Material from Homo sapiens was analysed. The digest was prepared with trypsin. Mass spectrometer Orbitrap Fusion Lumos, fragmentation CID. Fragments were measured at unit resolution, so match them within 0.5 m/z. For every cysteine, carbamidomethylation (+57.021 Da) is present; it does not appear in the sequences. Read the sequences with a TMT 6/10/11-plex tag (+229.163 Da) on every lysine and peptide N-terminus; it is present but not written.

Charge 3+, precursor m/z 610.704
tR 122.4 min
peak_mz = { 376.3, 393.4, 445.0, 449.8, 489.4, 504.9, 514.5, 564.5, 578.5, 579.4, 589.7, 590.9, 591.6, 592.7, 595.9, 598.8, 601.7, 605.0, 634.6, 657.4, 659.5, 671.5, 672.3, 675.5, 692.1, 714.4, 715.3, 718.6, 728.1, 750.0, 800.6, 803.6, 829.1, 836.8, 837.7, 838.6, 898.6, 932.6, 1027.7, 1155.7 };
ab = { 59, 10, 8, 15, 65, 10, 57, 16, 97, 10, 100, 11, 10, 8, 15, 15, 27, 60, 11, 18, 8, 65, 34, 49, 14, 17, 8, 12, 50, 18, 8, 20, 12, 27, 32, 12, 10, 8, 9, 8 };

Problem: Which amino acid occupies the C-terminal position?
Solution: The residue is lysine (K).

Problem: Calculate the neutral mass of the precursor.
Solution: 1829.090 Da, calculated as (m/z − 1.00728) × 3.

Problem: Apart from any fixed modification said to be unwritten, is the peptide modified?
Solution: No modifications to list.

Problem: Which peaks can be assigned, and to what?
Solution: 376.3 y1, 393.4 b6²⁺, 449.8 b7²⁺, 489.4 y2, 514.5 b8²⁺, 578.5 b9²⁺, 605.0 p-H2O³⁺, 657.4 y3-H2O, 671.5 b10²⁺, 675.5 y3, 728.1 b11²⁺, 803.6 y4, 898.6 b7, 932.6 y5, 1027.7 b8, 1155.7 b9

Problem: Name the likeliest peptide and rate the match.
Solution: RGTAGLLEQWLK [99%]

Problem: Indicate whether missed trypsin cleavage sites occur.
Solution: No cut occurred after R1, so the count is 1.

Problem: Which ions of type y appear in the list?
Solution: y1, y2, y3, y4 and y5.

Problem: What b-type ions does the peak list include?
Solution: b6, b7, b8, b9, b10 and b11.